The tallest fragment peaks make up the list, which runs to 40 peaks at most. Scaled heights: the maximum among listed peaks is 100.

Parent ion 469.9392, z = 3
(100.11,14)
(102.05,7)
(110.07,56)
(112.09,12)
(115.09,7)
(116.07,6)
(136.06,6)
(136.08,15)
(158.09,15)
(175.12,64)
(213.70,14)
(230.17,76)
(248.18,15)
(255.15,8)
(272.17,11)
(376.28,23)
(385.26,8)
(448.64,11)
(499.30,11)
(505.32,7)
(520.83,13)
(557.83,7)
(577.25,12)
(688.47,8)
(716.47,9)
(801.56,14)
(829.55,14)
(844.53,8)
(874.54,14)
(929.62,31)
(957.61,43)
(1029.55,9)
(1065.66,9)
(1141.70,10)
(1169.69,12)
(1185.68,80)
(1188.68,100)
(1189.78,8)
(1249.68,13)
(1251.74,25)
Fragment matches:
| m/z | ion |
|---|---|
| 175.12 | y1 +R |
| 716.47 | b2 +(+229.16)-EK(+229.16) |
| 829.55 | b3 +L |
| 957.61 | b4 +Q |
| 158.09 | y1-NH3 |
| 1169.69 | b6-CH4SO |
| 688.47 | a2 |
| 801.56 | a3 |
| 929.62 | a4 |
| 102.05 | imm(E) |
| 112.09 | imm(R-NH3) |
| 230.17 | whole tag |
Top hit: (+229.16)-EK(+229.16)LQM(+15.99)ER - high
Chemical formula: C54[13C]8H108N14[15N]2O18S; Calculated monoisotopic mass: 1406.7957 Da; Error: +0.0 ppm; Share of listed intensity explained: 37%; Protein match: Guanylate-binding protein 6 (GBP6, Q6ZN66); Location: 532-538; Species: Homo sapiens; Observed mass: 1406.796 Da

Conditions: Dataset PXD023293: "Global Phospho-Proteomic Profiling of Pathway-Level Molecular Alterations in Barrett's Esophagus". Material from Homo sapiens was analysed. The sample: material: esophageal biopsy; multiplexed: Barrett's esophagus, paired adjacent normal and non-Barrett's control biopsies. Protein cleavage by trypsin. MS/MS acquired on Q Exactive HF-X. Peaks come from MaxQuant's processed lists, in which most multiply charged fragments are given as 1+.